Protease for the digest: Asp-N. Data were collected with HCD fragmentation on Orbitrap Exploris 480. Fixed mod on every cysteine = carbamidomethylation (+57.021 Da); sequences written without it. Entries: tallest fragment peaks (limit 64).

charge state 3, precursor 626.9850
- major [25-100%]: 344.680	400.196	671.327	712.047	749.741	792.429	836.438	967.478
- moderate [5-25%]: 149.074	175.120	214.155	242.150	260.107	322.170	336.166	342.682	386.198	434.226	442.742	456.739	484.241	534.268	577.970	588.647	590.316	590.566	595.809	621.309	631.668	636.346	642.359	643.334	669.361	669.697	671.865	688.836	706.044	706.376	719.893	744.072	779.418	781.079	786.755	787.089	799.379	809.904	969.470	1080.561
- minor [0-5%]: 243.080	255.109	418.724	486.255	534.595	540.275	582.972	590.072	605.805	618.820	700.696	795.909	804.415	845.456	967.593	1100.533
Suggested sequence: DRVYHQLMGHRPQLE [99%]
Chemical formula: C81H127N27O23S; Precursor mass error: +0.7 ppm; Bonds covered: 10 of 14; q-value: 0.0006; Measured neutral mass: 1877.933 Da; Specificity: one end was not made by the enzyme
Marked peaks: {"b6²⁺": 400.196, "b5": 671.327, "y8": 967.478, "y7": 836.438, "y9": 1080.561, "parent-NH3³⁺": 621.309, "b5²⁺": 336.166, "b7²⁺": 456.739, "a5": 643.334, "b4": 534.268, "y6": 779.418, "QL internal": 242.150, "y10-H2O²⁺": 595.809, "b6": 799.379, "b11-NH3²⁺": 688.836, "y8²⁺": 484.241, "y5": 642.359, "b13²⁺": 809.904, "QL-CO internal": 214.155, "y13-NH3²⁺": 795.909, "y13²⁺": 804.415, "y7²⁺": 418.724, "y4": 486.255, "b2-NH3": 255.109, "b9": 1100.533}